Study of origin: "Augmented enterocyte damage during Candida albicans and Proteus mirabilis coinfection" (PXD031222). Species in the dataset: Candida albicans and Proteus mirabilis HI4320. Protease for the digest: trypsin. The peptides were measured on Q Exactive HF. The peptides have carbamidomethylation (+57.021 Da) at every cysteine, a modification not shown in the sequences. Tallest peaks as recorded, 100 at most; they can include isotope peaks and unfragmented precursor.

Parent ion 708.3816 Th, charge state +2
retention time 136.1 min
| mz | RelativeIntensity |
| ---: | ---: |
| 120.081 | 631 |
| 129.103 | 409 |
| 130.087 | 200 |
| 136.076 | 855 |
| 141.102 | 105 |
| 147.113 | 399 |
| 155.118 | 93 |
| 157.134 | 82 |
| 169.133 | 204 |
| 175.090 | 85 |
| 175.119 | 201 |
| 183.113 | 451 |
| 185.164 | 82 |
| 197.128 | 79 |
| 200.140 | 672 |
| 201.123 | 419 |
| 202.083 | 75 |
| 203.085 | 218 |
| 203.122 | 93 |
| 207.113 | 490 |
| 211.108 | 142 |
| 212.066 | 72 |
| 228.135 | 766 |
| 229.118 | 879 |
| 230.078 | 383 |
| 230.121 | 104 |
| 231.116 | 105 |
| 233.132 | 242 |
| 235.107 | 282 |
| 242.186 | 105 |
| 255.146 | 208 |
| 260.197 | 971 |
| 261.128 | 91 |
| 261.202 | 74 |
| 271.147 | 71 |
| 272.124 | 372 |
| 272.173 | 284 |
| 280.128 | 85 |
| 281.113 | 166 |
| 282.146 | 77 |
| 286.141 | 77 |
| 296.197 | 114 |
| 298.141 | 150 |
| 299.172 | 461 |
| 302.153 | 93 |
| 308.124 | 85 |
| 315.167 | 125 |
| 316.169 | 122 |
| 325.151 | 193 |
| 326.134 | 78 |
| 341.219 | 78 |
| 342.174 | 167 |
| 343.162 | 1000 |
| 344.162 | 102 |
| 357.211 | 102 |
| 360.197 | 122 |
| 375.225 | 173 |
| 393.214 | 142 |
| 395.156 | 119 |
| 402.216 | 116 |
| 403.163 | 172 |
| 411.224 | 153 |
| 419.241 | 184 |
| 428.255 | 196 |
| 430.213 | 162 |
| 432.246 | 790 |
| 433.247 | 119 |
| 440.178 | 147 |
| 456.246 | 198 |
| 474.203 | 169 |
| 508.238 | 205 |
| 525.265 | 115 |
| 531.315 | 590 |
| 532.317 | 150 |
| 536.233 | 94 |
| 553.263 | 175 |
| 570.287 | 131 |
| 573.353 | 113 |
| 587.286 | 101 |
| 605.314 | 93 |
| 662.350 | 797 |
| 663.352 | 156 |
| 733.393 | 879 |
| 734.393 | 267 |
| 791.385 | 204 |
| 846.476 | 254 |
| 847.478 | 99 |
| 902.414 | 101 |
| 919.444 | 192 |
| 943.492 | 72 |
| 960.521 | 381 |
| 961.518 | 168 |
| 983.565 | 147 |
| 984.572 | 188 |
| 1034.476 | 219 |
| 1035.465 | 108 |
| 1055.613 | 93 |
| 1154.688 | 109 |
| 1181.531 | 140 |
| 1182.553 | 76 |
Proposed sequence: LDNLNIAMVGDLK (confidence 0.99)
Modified residues: none
Calculated mass: 1414.7490 Da
Bonds covered: 11 of 12
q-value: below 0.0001
Organism: Proteus mirabilis
Stretches of unproven order: L1-D2
Annotated peaks: 147.113 y1, 260.197 y2, 375.225 y3, 432.246 y4, 531.315 y5, 662.350 y6, 733.393 y7, 846.476 y8, 960.521 y9, 229.118 b2, 343.162 b3, 456.246 b4, 570.287 b5, 129.103 y1-H2O, 130.087 y1-NH3, 242.186 y2-H2O, 357.211 y3-H2O, 943.492 y9-NH3, 211.108 b2-H2O, 325.151 b3-H2O, 326.134 b3-NH3, 553.263 b5-NH3, 201.123 a2, 315.167 a3, 175.090 int. AM-CO, 200.140 int. NL-CO, 202.083 int. DN-CO, 203.085 int. AM, 203.122 int. MV-CO, 228.135 int. NL, 230.078 int. DN, 231.116 int. MV, 272.124 int. VGD, 286.141 int. GDL, 299.172 int. NIA, 302.153 int. AMV, 316.169 int. IAM, 341.219 int. LNI, 403.163 int. MVGD, 430.213 int. NIAM, 230.121 b2 M+1, 261.202 y2 M+1, 344.162 b3 M+1, 433.247 y4 M+1, 532.317 y5 M+1, 663.352 y6 M+1, 734.393 y7 M+1, 847.478 y8 M+1, 961.518 y9 M+1
Apparently also in the isolation window: YAFDQEGWFPR [z=2] - 175.119 y1, 235.107 b2, 272.173 y2, 419.241 y3, 791.385 y6, 919.444 y7, 1034.476 y8